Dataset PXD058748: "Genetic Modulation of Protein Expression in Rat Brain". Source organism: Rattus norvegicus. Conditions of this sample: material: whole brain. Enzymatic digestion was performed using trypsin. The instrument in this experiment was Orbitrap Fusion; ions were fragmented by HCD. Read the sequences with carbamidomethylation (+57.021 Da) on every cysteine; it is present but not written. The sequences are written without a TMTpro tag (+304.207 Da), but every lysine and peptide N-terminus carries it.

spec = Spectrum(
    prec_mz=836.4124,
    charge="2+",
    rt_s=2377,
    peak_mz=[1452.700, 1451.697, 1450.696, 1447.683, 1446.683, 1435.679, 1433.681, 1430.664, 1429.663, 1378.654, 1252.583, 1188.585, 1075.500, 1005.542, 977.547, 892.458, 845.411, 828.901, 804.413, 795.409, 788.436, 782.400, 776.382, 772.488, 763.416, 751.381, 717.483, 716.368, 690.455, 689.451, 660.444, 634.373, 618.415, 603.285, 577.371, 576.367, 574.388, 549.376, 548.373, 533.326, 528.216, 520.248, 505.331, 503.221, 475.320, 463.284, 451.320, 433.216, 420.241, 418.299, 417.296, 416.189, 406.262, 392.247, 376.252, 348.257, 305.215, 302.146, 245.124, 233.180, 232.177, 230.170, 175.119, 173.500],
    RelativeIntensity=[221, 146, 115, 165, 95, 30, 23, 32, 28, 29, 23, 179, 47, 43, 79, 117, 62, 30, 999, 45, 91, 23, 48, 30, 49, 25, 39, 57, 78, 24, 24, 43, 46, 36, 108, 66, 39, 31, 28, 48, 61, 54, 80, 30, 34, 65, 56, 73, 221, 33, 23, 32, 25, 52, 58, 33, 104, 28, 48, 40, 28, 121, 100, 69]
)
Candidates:
  DITEEIM[+15.9949]SGGGSR 0.99
Elemental formula: C61[13C]7H115N17[15N]2O27S | Calculated monoisotopic mass: 1670.8106 Da | Precursor error: -0.2 ppm | Intensity explained: 53% | Observed mass: 1670.810 Da | Residues the ladder does not order: G9-S12
Peak identities: y1 (175.119) | y5 (433.216) | y6 (520.248) | y12 (1252.583) | b1 (420.241) | b2 (533.326) | b3 (634.373) | b4 (763.416) | b5 (892.458) | b6 (1005.542) | y2-NH3 (245.124) | y3-NH3 (302.146) | y5-NH3 (416.189) | y6-NH3 (503.221) | y7-CH4SO (603.285) | y8-CH4SO (716.368) | y9-CH4SO (845.411) | y11-CH4SO (1075.500) | y12-CH4SO (1188.585) | a1 (392.247) | a2 (505.331) | a6 (977.547) | precursor-CH4SO^2 (804.413) | intact tag (305.215)